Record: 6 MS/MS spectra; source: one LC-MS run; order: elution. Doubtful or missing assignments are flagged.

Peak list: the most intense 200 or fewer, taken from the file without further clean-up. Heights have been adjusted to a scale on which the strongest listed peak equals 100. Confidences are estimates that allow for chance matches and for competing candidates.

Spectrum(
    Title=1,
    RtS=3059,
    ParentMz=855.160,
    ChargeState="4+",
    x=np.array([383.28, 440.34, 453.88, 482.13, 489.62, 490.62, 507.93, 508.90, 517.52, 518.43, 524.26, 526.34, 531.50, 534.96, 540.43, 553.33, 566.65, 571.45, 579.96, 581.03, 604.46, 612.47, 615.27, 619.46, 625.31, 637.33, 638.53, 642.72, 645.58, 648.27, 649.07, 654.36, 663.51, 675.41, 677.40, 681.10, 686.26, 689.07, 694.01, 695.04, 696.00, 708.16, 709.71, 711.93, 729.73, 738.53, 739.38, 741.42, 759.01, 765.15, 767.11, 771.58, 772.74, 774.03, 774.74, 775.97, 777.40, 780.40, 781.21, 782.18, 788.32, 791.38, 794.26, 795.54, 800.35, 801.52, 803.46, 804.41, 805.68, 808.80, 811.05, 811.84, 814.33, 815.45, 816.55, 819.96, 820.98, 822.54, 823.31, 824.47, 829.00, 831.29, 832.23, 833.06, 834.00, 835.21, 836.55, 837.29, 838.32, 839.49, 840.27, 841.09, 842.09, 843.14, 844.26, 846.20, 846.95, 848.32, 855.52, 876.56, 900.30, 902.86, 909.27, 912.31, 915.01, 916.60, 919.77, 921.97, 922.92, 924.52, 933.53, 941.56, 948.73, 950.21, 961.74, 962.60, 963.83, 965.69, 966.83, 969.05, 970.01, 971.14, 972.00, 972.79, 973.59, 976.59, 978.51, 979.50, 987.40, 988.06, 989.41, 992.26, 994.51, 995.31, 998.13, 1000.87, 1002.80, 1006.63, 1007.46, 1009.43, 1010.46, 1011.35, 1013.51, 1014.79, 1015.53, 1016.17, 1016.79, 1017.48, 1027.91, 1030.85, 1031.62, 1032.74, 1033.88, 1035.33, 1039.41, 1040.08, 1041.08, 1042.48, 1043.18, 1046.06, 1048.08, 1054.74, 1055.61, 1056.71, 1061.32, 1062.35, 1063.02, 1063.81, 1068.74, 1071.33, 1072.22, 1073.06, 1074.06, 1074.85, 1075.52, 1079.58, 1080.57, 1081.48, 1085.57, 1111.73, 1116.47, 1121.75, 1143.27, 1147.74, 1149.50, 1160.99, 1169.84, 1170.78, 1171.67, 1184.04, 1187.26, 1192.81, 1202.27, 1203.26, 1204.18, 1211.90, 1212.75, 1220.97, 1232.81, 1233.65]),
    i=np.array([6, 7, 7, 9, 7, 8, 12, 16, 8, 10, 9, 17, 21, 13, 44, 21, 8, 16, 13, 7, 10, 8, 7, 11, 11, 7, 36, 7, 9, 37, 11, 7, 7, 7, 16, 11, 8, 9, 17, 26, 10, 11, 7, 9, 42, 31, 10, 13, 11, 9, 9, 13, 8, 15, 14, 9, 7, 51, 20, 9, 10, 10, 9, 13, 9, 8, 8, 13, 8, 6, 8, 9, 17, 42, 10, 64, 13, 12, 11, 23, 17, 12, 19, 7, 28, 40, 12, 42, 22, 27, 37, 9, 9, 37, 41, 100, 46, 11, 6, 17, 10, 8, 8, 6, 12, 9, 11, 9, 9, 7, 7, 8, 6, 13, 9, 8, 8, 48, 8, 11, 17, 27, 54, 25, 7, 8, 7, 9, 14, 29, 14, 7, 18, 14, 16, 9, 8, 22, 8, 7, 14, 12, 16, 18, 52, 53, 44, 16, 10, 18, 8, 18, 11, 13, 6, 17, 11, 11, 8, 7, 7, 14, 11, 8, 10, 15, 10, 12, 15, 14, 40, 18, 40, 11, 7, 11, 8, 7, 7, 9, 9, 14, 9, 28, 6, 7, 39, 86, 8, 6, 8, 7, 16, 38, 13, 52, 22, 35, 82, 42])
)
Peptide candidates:
1. VSIHSLGHM[Oxidation]TPVLSPQN[Deamidated]LLSC[Carbamidomethyl]DTHQQQGC[Carbamidomethyl]R, 0.40
2. VSIHSLGHM[Oxidation]TPVLSPQ[Deamidated]NLLSC[Carbamidomethyl]DTHQQQGC[Carbamidomethyl]R, 0.20
3. VSIHSLGHM[Oxidation]TPVLSPQNLLSC[Carbamidomethyl]DTHQQQGC[Carbamidomethyl]R selected as M+1, 0.10
Interpreted peaks (best match): b5 524.26, b10++ 540.43, b6 637.33, b12++ 638.53, y5 648.27, y5 isotope 649.07, b14++ 738.53, y20+++ 780.40, y16++ 972.00, b9 978.51, y17++ 1015.53, y18++ 1072.22, b10 1079.58, b10 isotope 1080.57, y19++ 1121.75, y21++ 1220.97

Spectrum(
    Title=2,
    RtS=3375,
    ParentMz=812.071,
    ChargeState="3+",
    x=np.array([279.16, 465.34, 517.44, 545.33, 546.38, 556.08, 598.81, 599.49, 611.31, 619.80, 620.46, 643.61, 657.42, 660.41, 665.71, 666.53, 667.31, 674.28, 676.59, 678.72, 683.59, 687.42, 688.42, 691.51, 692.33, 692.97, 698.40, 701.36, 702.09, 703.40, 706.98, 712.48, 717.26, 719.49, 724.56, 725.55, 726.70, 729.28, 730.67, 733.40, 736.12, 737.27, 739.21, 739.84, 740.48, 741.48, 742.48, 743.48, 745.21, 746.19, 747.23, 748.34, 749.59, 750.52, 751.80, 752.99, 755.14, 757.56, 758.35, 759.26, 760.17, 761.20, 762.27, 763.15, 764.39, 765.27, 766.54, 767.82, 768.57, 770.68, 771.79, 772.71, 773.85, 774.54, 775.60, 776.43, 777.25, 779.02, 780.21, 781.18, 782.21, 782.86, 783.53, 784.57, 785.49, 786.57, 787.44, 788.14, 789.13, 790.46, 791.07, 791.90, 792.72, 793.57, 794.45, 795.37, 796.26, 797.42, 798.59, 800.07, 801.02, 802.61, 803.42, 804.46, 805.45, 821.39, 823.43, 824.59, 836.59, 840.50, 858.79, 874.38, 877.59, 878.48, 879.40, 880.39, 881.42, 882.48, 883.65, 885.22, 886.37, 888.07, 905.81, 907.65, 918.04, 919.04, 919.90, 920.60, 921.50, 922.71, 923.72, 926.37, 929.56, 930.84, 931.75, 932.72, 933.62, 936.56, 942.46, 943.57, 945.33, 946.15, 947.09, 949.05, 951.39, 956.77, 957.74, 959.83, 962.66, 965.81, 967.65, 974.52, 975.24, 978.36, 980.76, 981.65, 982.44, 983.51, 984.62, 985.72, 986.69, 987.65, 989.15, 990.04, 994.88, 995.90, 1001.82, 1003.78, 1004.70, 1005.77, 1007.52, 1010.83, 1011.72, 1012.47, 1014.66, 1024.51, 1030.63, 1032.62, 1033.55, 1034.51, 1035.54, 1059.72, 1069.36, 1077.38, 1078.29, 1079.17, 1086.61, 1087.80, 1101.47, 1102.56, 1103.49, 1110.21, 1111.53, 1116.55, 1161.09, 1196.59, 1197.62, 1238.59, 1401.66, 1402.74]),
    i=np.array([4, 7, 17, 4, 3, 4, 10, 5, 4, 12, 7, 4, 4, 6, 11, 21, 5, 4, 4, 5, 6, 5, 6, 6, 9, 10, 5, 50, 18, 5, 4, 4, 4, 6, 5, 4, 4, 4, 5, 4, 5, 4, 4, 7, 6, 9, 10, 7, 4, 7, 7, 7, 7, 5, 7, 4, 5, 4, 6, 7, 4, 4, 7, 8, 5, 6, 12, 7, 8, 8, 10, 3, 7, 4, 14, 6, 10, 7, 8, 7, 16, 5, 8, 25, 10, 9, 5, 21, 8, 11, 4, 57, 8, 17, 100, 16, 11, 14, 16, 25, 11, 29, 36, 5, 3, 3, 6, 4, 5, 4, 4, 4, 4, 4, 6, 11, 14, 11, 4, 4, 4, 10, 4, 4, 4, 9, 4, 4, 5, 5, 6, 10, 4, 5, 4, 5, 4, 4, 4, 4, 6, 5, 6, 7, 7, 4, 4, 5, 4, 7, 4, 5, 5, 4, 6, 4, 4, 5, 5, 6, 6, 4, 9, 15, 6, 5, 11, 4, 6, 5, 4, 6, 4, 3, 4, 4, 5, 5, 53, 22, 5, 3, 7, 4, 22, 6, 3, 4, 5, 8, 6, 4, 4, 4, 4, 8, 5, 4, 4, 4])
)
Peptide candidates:
1. AQ[Deamidated]QIHSQTSQQYPLYDLDLGK, 0.30
2. AQQ[Deamidated]IHSQTSQQYPLYDLDLGK, 0.20
3. AQQIHSQTSQQ[Deamidated]YPLYDLDLGK, 0.15
4. AQQIHSQTSQ[Deamidated]QYPLYDLDLGK, 0.15
Too few site-determining ions to place the modification firmly.
Interpreted peaks (best match): y9++ 517.44, y5 545.33, y10++ 598.81, b11++ 619.80, y6 660.41, b6 666.53, b12-H2O++ 692.33, b12++ 701.36, b7 794.45, b7 isotope 795.37, b14-H2O++ 797.42, y7 823.43, y7 isotope 824.59, b15++ 888.07, b9 982.44, y9 1033.55, y9 isotope 1034.51, y10 1196.59, y10 isotope 1197.62, b11 1238.59, b12 1401.66, b12 isotope 1402.74

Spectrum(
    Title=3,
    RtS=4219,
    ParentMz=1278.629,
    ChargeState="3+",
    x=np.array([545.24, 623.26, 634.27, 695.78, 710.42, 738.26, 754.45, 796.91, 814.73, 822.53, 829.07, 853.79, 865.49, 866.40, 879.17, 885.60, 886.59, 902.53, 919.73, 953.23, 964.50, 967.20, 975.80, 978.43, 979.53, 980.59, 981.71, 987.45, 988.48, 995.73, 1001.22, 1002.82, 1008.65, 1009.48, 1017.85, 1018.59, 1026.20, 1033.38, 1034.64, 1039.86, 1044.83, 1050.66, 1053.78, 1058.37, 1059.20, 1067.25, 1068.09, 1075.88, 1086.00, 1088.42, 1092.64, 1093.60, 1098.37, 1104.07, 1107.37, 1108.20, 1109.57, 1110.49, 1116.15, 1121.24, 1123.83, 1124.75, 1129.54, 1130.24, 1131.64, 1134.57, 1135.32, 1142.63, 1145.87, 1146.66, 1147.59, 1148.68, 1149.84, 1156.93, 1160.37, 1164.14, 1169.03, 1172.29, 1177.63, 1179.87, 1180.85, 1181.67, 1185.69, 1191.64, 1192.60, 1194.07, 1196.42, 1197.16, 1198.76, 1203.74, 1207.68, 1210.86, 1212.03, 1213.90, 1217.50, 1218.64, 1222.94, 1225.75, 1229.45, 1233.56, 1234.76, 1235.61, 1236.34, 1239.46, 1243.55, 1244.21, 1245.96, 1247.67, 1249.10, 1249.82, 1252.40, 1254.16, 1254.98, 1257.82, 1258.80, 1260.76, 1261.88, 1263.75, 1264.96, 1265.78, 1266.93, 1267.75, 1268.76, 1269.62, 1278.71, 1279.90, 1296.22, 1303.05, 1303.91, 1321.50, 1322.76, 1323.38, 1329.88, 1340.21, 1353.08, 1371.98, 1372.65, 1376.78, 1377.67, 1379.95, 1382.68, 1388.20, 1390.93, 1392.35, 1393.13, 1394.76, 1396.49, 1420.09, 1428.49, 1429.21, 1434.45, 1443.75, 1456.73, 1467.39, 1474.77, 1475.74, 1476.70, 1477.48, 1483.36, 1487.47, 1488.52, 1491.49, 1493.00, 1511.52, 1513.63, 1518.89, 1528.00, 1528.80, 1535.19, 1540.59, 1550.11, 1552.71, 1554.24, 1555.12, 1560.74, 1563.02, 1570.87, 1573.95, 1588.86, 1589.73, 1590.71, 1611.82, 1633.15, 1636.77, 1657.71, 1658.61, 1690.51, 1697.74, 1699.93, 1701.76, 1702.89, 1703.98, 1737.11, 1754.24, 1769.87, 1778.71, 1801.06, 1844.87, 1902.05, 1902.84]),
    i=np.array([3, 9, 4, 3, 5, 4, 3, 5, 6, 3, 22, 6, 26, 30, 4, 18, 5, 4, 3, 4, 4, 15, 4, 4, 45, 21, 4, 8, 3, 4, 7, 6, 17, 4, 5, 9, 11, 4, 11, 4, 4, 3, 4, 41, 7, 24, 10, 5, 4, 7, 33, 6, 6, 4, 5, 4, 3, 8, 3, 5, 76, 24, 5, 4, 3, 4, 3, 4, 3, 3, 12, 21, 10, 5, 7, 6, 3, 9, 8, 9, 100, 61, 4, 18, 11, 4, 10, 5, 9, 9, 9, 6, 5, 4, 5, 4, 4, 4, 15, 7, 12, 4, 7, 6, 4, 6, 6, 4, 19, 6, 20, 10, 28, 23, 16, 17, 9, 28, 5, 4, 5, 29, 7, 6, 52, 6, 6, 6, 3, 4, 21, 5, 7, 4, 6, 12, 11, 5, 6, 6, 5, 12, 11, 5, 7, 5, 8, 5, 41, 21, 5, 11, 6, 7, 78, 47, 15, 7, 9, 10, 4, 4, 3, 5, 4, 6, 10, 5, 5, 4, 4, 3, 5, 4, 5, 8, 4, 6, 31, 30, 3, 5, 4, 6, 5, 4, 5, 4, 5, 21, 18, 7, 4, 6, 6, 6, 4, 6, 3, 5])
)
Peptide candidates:
1. LGTIRPSSSVMNM[Oxidation]HEIYTVLNPGEVLPTAFEASEK, 0.80
2. LGTIRPSSSVM[Oxidation]NMHEIYTVLNPGEVLPTAFEASEK, 0.10
Too few site-determining ions to place the modification firmly.
Interpreted peaks (best match): y6 710.42, b15++ 829.07, y8-NH3 865.49, b16++ 885.60, b17++ 967.20, y9 979.53, b18-H2O++ or y27+++ 1008.65, b28+++ 1018.59, b19-H2O++ 1058.37, b19++ 1067.25, y10 1092.64, y10 isotope 1093.60, b20++ 1123.83, b21++ 1180.85, y11 1191.64, y11 isotope 1192.60, b22++ 1229.45, b23++ 1257.82, b25++ 1371.98, b13-H2O 1372.65, y13 1377.67, b26++ 1428.49, y14 1474.77, y14 isotope 1475.74, b29++ 1563.02, y15-H2O 1570.87, y15 1588.86, y15 isotope 1589.73, b16 1769.87, y17 1801.06, y18 1902.05

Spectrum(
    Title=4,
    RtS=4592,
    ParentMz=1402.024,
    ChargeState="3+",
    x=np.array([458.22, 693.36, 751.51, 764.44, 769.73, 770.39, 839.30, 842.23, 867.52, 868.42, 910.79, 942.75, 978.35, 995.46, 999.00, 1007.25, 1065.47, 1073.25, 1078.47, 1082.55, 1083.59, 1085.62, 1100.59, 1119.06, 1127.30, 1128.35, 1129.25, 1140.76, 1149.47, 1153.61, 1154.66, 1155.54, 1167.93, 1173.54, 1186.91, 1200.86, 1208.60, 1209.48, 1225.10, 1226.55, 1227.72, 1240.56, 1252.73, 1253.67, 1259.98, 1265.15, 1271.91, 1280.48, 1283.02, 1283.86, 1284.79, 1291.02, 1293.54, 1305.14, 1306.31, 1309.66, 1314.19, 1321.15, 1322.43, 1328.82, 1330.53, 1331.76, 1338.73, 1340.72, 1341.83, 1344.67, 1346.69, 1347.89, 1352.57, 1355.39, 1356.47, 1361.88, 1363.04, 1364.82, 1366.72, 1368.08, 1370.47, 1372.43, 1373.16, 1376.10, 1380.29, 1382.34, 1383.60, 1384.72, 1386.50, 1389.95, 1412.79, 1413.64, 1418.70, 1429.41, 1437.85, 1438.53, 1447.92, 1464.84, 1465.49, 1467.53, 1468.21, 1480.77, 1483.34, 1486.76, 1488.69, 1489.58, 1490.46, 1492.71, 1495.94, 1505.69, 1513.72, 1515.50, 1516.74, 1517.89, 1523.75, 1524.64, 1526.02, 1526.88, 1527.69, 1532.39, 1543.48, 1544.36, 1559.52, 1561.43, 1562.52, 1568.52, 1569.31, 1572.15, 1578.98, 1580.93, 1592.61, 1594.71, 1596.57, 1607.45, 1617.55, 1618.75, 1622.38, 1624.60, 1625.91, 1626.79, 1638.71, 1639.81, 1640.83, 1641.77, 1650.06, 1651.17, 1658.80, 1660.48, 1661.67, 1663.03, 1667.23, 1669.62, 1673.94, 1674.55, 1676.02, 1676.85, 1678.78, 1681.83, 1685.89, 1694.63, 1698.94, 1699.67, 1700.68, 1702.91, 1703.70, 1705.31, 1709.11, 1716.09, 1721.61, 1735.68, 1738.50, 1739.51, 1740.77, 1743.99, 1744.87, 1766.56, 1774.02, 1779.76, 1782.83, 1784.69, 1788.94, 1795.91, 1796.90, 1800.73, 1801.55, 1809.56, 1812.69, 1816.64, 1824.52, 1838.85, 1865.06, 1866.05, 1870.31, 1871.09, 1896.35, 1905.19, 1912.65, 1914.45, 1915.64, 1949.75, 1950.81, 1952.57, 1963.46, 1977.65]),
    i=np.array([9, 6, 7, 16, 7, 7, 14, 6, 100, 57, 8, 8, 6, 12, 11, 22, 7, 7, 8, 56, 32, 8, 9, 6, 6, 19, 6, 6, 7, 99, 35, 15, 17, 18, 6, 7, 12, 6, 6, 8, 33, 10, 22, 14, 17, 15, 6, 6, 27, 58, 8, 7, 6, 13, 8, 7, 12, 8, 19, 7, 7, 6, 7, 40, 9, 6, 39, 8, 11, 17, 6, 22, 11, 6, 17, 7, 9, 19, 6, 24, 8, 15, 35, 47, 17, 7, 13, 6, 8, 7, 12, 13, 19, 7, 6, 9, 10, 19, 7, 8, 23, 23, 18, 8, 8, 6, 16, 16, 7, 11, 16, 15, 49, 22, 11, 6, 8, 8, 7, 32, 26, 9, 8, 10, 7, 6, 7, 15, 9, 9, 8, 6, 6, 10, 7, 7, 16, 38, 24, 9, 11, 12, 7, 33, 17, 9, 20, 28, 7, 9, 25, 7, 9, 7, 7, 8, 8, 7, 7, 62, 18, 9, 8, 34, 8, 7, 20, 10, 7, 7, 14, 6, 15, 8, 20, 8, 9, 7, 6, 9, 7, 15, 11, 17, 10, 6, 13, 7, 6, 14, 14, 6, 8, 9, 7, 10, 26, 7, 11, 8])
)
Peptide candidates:
1. YTLSYTAGPQGSPLSDPDVQITGN[Deamidated]N[Deamidated]IM[Oxidation]LVASQPALQGPER, 0.20
2. YTLSYTAGPQGSPLSDPDVQ[Deamidated]ITGN[Deamidated]NIM[Oxidation]LVASQPALQGPER, 0.15
3. YTLSYTAGPQGSPLSDPDVQ[Deamidated]ITGNN[Deamidated]IM[Oxidation]LVASQPALQGPER, 0.15
4. YTLSYTAGPQGSPLSDPDVQITGNN[Deamidated]IM[Oxidation]LVASQ[Deamidated]PALQGPER, 0.05
Too few site-determining ions to place the modification firmly.
Interpreted peaks (best match): y4 458.22, y7 770.39, y8 867.52, y8 isotope 868.42, y9 995.46, y10 or b10 1082.55, y21++ 1128.35, y11 1153.61, y11 isotope 1154.66, b12-H2O 1208.60, b12 1226.55, y12 1252.73, y12 isotope 1253.67, y24++ 1283.86, b26++ 1346.69, y26++ 1384.72, b14-H2O 1418.70, b15 1523.75, b15 isotope 1524.64, b29++ 1526.02, b30++ or y30++ 1561.43, b16 1638.71, b32-H2O++ 1660.48, b32++ 1669.62, y32++ 1674.55, y33++ 1702.91, y34++ 1738.50, y16 1740.77, y35++ 1788.94, b19 1949.75

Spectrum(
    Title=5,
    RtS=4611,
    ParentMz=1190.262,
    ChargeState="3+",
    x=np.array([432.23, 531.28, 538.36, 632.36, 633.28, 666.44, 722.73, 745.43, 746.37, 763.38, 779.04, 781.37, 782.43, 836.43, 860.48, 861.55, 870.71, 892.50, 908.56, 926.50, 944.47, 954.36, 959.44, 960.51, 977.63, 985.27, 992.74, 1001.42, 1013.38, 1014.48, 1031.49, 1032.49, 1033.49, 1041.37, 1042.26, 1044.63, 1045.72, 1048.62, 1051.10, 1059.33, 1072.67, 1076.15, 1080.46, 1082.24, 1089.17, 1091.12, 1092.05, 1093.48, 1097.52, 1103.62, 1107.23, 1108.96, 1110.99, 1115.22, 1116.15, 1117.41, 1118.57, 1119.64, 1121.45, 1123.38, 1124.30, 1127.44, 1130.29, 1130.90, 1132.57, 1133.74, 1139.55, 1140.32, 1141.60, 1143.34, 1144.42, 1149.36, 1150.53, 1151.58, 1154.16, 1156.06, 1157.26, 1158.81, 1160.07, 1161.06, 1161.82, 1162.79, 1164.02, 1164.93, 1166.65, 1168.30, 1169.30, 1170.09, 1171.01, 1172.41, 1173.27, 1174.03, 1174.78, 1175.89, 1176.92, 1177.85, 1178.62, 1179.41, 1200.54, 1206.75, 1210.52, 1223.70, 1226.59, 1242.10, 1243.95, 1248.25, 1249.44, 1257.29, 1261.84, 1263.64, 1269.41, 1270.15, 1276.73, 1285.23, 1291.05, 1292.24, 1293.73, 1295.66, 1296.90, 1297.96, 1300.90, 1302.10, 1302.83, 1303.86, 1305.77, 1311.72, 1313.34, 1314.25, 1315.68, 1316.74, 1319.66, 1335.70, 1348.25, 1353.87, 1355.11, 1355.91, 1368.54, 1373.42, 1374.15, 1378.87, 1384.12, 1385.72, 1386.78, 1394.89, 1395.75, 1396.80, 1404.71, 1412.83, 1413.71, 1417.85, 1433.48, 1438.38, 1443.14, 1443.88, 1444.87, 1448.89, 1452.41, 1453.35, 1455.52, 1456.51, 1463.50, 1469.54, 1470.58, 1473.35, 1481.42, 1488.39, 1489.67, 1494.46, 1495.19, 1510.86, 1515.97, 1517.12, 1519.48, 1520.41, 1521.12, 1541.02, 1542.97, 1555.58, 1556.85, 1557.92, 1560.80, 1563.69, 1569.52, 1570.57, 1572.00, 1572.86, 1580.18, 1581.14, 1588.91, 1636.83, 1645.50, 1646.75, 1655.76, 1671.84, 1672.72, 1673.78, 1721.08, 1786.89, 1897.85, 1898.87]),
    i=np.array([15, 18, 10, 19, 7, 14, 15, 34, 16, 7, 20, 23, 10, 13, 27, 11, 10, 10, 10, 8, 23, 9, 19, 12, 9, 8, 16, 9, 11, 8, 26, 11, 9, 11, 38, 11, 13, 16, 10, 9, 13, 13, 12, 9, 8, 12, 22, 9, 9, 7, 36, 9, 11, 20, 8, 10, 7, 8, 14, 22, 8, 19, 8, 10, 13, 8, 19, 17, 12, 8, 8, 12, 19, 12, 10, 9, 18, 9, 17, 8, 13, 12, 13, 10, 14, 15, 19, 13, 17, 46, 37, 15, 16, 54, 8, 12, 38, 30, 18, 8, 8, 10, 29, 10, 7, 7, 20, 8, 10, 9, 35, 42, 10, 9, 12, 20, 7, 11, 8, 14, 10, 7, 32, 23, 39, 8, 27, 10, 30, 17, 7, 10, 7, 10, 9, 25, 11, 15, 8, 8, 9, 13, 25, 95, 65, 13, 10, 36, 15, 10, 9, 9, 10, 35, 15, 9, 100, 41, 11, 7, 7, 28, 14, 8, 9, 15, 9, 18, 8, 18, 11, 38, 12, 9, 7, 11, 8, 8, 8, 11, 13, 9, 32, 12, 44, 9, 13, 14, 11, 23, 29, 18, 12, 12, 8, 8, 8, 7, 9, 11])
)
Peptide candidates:
1. GPAAIQKN[Deamidated]YSPYYNTIDDLKDQIVDLTVGNNK, 0.90
2. GPAAIQ[Deamidated]KNYSPYYNTIDDLKDQIVDLTVGNNK, 0.05
Too few site-determining ions to place the modification firmly.
Modifications: deamidation on N8; Molecular formula: C158H246N40O54; Cleavages seen: 20 of 31
Interpreted peaks (best match): y4 432.23, y5 531.28, b6 538.36, y6 632.36, y6 isotope 633.28, b7 666.44, y7 745.43, y7 isotope 746.37, b8-H2O 763.38, b8 781.37, b8 isotope 782.43, y8 860.48, y8 isotope 861.55, b9-H2O 926.50, b9 944.47, y9 959.44, y9 isotope 960.51, b10 1031.49, b10 isotope 1032.49, y10 1072.67, y20++ 1139.55, y11 1200.54, y22++ 1269.41, b23++ 1305.77, y23++ 1313.34, y12 1315.68, y12 isotope 1316.74, y24++ 1394.89, b25++ 1412.83, y13 1443.88, y13 isotope 1444.87, y25++ 1452.41, y14 1556.85, b28++ 1569.52, y28++ 1636.83, y15 1671.84, y15 isotope 1672.72, y16 1786.89, b17 1897.85, b17 isotope 1898.87

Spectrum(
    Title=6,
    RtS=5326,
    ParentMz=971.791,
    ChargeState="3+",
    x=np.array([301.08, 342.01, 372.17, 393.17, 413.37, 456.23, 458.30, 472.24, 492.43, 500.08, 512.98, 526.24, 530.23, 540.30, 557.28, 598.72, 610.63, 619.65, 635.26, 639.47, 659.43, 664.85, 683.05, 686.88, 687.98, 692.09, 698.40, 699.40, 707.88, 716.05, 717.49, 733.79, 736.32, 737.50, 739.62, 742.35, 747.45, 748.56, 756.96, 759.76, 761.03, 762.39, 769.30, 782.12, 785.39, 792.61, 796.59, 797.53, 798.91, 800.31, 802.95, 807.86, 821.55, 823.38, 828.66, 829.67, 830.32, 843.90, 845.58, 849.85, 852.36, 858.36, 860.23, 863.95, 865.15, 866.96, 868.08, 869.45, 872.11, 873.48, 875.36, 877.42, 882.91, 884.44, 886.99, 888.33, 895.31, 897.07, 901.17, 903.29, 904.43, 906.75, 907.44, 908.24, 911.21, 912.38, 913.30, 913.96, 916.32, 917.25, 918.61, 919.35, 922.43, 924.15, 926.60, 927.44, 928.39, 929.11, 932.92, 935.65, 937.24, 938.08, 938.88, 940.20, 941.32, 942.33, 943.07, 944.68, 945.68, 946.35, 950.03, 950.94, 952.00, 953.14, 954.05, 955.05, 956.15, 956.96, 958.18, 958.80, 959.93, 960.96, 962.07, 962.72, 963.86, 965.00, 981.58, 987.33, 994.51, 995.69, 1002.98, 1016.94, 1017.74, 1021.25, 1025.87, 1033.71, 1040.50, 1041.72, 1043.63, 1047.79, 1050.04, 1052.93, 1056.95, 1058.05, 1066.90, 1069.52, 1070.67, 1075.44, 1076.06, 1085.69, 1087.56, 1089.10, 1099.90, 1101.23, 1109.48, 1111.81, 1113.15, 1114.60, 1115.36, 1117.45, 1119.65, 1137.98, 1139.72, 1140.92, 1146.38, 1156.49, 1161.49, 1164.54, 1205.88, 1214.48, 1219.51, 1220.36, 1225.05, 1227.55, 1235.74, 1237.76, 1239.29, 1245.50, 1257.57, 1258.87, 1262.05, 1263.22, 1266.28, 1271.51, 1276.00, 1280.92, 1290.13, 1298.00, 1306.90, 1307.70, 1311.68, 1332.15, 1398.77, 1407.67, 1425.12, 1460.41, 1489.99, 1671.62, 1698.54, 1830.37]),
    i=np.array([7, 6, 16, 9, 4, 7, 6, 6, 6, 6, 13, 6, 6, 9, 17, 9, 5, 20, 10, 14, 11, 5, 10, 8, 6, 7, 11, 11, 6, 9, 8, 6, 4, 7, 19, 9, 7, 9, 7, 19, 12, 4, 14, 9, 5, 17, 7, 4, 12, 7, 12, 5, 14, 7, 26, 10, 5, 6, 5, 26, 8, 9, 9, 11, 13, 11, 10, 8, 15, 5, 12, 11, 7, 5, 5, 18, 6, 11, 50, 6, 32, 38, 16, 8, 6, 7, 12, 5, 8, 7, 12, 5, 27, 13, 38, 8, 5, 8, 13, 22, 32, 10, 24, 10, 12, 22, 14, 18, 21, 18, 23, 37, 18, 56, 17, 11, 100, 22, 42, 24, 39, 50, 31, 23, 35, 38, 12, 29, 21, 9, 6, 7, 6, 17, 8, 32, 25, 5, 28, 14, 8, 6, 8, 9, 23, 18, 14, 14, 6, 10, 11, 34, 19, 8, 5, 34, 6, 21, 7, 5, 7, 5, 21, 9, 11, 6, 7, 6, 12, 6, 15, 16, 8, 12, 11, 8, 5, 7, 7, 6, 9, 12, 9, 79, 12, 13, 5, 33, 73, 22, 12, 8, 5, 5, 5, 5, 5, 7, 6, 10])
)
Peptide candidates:
1. N[Deamidated]HKEEM[Oxidation]SQLTGQN[Deamidated]SGDVNVEINVAPGK, 0.45
2. N[Deamidated]HKEEM[Oxidation]SQLTGQ[Deamidated]NSGDVNVEINVAPGK, 0.25
3. NHKEEM[Oxidation]SQ[Deamidated]LTGQN[Deamidated]SGDVNVEINVAPGK, 0.15
4. NHKEEM[Oxidation]SQ[Deamidated]LTGQ[Deamidated]NSGDVNVEINVAPGK, 0.10
Too few site-determining ions to place the modification firmly.
Interpreted peaks (best match): y3 301.08, y4 372.17, b5 639.47, y7 698.40, b6-NH3 769.30, y16++ or b15-H2O++ 821.55, b15++ 830.32, y17++ 849.85, b7 873.48, b25+++ 904.43, y9 926.60, y9 isotope 927.44, b17++ 937.24, b18++ 994.51, y20++ 1021.25, y10 1040.50, b9 1114.60, y11 1139.72, y11 isotope 1140.92, b23++ 1271.51, b24-H2O++ 1298.00, b24++ 1306.90, y13 1311.68, y14 1398.77

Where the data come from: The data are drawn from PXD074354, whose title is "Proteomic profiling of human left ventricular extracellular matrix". Source organism: Homo sapiens. Decellularized human left ventricular extracellular matrix, used as a scaffold for recellularized engineered heart tissues in cardiotoxicity testing, was profiled by proteomics to characterize its composition. Pooled matrix samples were extracted into guanidine-soluble and guanidine-insoluble fractions and analysed by LC-MS/MS. The sample: material: decellularized left ventricular extracellular matrix (pooled). Proteins were cut into peptides with trypsin. Spectra from LTQ Orbitrap, fragmentation method CID. MS2 resolution: low (0.5 m/z tolerance).